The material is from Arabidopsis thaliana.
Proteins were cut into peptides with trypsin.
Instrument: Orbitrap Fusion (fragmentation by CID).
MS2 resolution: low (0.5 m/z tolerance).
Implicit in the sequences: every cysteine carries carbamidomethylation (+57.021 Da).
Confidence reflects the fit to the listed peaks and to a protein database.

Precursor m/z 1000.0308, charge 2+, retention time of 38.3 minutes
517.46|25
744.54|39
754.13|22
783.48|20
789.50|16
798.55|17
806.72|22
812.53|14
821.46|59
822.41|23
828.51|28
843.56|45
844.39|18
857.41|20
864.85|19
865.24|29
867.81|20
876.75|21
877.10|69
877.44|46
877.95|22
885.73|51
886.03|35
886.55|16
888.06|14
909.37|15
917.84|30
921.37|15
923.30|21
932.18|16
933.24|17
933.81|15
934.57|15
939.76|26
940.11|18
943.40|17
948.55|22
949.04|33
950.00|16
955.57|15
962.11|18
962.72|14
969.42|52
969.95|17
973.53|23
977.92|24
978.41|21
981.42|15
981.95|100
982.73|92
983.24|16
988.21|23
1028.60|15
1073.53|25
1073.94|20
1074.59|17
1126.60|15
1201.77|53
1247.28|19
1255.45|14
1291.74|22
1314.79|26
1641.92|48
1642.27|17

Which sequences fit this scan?
TQQPTEIKTEVNLGTSPR (secure)

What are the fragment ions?
y5 517.46
y7 744.54
y8 843.56
y10 1073.53
y11 1201.77
y12 1314.79
y15 1641.92
y16²⁺ 885.73
b7 798.55
y9-NH3 955.57
y8+i 844.39

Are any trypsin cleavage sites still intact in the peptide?
1, on the C-terminal side of K8.

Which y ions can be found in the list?
y5, y7, y8, y10, y11, y12, y15 and y16.

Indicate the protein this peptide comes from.
Transcriptional corepressor LEUNIG_HOMOLOG (LUH, O48847), residues 196 to 213; number of other genes with the same peptide: 1.